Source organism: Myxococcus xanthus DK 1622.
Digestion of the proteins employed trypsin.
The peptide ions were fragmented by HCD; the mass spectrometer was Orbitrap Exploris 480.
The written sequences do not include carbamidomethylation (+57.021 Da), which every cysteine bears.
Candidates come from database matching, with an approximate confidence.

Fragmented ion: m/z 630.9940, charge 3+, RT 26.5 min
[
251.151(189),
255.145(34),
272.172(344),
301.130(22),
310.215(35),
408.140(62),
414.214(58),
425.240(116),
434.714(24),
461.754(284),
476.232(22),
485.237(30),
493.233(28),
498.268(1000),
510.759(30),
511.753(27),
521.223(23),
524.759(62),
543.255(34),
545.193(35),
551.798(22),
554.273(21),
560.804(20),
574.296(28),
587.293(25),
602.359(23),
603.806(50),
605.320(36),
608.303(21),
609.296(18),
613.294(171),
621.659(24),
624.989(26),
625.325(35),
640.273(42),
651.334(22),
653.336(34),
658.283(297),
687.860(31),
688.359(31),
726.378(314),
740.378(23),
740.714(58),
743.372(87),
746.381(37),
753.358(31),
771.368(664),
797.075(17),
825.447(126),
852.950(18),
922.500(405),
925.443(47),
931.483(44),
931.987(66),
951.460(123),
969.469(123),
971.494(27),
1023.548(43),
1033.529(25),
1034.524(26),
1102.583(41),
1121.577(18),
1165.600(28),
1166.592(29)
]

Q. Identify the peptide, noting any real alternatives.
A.
1) IHYEDIPTPVLDPEPR (confidence 0.99)

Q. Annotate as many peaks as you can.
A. 272.17 -> y2, 498.27 -> y4, 613.29 -> y5, 726.38 -> y6, 825.45 -> y7, 922.50 -> y8, 461.75 -> y8(2+), 1023.55 -> y9, 560.80 -> y10(2+), 251.15 -> b2, 414.21 -> b3, 543.26 -> b4, 658.28 -> b5, 771.37 -> b6, 434.71 -> b7(2+), 969.47 -> b8, 485.24 -> b8(2+), 1165.60 -> b10, 255.15 -> y2-NH3, 1102.58 -> y10-H2O, 551.80 -> y10-H2O(2+), 640.27 -> b5-H2O, 753.36 -> b6-H2O, 951.46 -> b8-H2O, 476.23 -> b8-H2O(2+), 524.76 -> b9-H2O(2+), 574.30 -> b10-H2O(2+), 743.37 -> a6, 624.99 -> prec-H2O(3+), 301.13 -> int. HY, 310.22 -> int. PVL, 408.14 -> int. YED, 425.24 -> int. PVLD, 521.22 -> int. YEDI, 651.33 -> int. PVLDPE, 625.33 -> prec-H2O(3+)+i